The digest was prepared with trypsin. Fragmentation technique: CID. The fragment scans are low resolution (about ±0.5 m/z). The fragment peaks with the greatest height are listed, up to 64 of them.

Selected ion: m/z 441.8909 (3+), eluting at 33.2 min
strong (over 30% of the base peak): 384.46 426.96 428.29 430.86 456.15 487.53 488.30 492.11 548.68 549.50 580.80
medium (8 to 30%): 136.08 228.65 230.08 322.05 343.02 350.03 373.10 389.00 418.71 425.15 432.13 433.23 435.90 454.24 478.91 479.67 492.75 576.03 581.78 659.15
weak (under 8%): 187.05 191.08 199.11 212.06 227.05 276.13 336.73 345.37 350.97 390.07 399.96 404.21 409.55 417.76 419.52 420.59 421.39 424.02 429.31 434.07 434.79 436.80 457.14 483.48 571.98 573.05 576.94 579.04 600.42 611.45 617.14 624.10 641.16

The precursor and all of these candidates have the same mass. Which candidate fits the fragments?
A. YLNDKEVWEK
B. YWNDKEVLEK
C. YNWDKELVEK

B. b and y ions that find a matching peak: 5 for A, 11 for B and 8 for C.

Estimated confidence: near certain, 99%
Peak assignments:
276.13	y2
389.00	y3
488.30	y4
617.14	y5
373.10	y6++
430.86	y7++
487.53	y8++
580.80	y9++
350.03	b2
579.04	b4
418.71	b6++
322.05	a2
435.90	p-H2O+++
136.08	imm(Y)
350.97	b2 13C
390.07	y3 13C